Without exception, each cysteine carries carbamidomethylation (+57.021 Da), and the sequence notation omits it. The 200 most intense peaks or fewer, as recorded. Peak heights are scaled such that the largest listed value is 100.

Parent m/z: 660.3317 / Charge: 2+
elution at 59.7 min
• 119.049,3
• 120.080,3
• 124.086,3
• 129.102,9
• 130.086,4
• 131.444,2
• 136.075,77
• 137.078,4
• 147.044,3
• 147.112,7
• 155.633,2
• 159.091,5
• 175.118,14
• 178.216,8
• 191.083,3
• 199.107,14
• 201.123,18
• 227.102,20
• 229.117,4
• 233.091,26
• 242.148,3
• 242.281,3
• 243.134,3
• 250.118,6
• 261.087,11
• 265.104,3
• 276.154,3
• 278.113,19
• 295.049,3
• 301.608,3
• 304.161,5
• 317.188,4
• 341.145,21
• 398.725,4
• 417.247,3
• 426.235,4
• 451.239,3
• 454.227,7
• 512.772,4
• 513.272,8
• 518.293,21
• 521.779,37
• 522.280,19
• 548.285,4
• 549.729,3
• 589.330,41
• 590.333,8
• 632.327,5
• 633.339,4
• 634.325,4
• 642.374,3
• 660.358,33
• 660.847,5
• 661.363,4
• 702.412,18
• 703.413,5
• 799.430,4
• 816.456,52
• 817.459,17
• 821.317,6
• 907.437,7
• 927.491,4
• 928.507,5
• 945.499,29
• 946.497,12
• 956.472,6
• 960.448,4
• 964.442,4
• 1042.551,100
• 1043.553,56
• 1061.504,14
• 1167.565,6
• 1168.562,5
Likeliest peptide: YNPENLATLER
Estimated confidence: 99%
Formula: C57H90N16O20 | Matched intensity: 70% | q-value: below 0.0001 | Source protein: Eukaryotic translation initiation factor 3 subunit K (EIF3K, Q9UBQ5) | Location: 21-31 | Organism: Homo sapiens | Precursor neutral mass: 1318.649 Da
Peak identities: [(175.118, "y1"), (304.161, "y2"), (417.247, "y3"), (518.293, "y4"), (589.330, "y5"), (702.412, "y6"), (816.456, "y7"), (945.499, "y8"), (1042.551, "y9"), (521.779, "y9++"), (278.113, "b2"), (799.430, "y7-NH3"), (927.491, "y8-H2O"), (512.772, "y9-H2O++"), (261.087, "b2-NH3"), (250.118, "a2"), (199.107, "int PE-CO"), (227.102, "int PE"), (243.134, "int LE"), (341.145, "int NPE"), (454.227, "int PENL"), (136.075, "Y immonium"), (137.078, "Y immonium M+1"), (522.280, "y9++ M+1"), (590.333, "y5 M+1"), (703.413, "y6 M+1"), (817.459, "y7 M+1"), (946.497, "y8 M+1"), (1043.553, "y9 M+1")]

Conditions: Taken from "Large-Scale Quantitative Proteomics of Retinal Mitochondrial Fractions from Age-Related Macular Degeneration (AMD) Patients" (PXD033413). organism=Homo sapiens. Cleaved with trypsin. Recorded on Orbitrap Fusion Lumos.